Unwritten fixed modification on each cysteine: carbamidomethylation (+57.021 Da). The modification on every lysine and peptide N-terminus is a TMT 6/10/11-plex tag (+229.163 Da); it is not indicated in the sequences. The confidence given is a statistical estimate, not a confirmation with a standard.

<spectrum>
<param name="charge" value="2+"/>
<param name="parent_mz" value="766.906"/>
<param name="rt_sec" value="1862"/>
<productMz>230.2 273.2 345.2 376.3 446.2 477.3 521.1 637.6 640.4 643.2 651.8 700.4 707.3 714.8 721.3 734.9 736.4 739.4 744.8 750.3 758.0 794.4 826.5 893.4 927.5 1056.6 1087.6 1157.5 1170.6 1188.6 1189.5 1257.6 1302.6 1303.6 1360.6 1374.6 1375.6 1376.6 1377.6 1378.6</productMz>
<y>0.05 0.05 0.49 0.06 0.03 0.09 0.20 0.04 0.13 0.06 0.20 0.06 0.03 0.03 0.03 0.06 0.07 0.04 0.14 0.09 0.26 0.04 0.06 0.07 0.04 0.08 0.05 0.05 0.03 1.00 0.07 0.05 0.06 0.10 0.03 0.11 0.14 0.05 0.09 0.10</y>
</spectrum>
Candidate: N[+0.9840]TCTSVYTK
Probability: 0.99
Modifications: deamidation on N1
Elemental formula: C60[13C]8H111N13[15N]2O22S
Protein match: DNA-dependent protein kinase catalytic subunit (PRKDC, P78527)
Position in protein: 109-117
Fragment assignments: 345.2 is b1 | 376.3 is y1 | 446.2 is b2 | 477.3 is y2 | 640.4 is y3 | 707.3 is b4 | 739.4 is y4 | 758.0 is parent-H2O(2+) | 794.4 is b5 | 826.5 is y5 | 893.4 is b6 | 927.5 is y6 | 1056.6 is b7 | 1087.6 is y7 | 1157.5 is b8 | 1170.6 is y8-H2O | 1188.6 is y8 | 1189.5 is y8 iso1

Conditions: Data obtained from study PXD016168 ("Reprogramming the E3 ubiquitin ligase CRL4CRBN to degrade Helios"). Sample: Homo sapiens. The sample: run type: fraction series; strain: Jurkat; material: cells; health: T-cell acute lymphoblastic leukemia cell line; time: 4 hours; tmt channels: vehicle (DMSO) x3, ALV1 1 µM, ALV2 1 µM; fraction: 5. The peptides come from proteins digested with trypsin. Recorded with CID fragmentation (instrument: Orbitrap Fusion Lumos). MS2 resolution: low (0.5 m/z tolerance).